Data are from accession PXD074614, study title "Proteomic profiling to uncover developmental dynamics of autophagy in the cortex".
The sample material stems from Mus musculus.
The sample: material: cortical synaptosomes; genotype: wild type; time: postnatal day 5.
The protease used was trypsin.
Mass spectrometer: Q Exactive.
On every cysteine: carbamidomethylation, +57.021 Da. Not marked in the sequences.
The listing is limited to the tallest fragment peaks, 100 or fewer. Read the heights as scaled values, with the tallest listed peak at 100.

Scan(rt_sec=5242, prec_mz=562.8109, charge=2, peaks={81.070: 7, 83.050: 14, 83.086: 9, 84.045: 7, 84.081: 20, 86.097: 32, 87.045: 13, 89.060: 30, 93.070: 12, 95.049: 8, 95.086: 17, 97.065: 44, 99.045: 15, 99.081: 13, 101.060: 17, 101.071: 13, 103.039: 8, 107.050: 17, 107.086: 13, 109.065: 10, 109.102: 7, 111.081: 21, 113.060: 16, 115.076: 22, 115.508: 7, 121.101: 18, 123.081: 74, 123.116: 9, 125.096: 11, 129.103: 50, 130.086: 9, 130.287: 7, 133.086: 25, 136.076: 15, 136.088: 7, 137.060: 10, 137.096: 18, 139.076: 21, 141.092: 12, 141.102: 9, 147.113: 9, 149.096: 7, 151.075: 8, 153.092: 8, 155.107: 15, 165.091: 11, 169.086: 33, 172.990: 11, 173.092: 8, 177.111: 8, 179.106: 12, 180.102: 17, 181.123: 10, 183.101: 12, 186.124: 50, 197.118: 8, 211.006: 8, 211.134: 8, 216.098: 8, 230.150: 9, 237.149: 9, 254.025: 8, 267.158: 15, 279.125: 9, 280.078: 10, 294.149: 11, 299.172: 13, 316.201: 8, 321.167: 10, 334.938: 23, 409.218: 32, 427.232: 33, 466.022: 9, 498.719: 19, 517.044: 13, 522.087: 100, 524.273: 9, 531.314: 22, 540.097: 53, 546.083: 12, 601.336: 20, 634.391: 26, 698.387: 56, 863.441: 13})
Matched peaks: y1 +K = 147.113; y2 +M[+15.9949] = 294.149; y5 +PPL = 601.336; y6 +P = 698.387; b3 +[+42.0106]-AGK = 299.172; b4 +Q = 427.232; b5 +P = 524.273; y1-18 = 129.103; y1-17 = 130.086; y2-64 = 230.150; y6-64 = 634.391; b4-18 = 409.218; Imm-Q-17 = 84.045; Imm-K-17 = 84.081; Imm-L/I = 86.097; Imm-Q = 101.071
Best match: [+42.0106]-AGKQPPPLM[+15.9949]K - 98%
Theoretical neutral mass: 1123.6060 Da | Mass error: +1.1 ppm | Protein match: Tumor protein p53-inducible protein 11 (Trp53i11, Q4QQM4) | Position in protein: 2-11 | Taxon: Mus musculus | Order taken from the database: A1-K3, P6-L8